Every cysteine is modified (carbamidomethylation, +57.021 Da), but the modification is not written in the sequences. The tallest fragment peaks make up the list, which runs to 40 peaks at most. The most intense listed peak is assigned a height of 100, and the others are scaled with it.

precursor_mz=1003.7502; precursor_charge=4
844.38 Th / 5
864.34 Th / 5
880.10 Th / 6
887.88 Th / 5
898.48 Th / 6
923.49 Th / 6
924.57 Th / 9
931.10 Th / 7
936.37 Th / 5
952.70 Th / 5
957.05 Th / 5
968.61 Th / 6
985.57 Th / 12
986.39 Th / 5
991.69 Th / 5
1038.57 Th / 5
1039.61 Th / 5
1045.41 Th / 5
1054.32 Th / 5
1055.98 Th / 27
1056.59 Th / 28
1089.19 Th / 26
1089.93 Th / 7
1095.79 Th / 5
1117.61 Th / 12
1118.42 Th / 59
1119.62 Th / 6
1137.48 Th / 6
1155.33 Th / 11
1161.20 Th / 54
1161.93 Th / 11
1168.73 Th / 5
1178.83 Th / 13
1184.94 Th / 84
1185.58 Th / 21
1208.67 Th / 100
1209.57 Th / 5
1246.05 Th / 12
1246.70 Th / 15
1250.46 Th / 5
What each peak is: 923.49: y7 | 1055.98: y28^3+ | 1089.19: y29^3+ +V | 1161.20: y31^3+ +ES | 1184.94: y32^3+ +A | 1208.67: y33^3+ +A
Best hit: SGMLAAESVFDLVTDEEKVSQSPTAGLEPVKYEENLK as its M+1 isotope [0.85]
PTMs: none
Formula: C175H280N42O63S
Monoisotopic mass: 4009.9718 Da
Bond coverage: 6 of 36
Stretches of unproven order: S1-L4, E7-S8, F10-V30, K31-K37

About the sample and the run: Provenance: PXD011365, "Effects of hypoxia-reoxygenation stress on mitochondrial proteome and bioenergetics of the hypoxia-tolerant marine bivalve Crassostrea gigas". The sample was obtained from Magallana gigas. Proteolysis: trypsin. Fragment masses are of low resolution, good to about 0.5 m/z.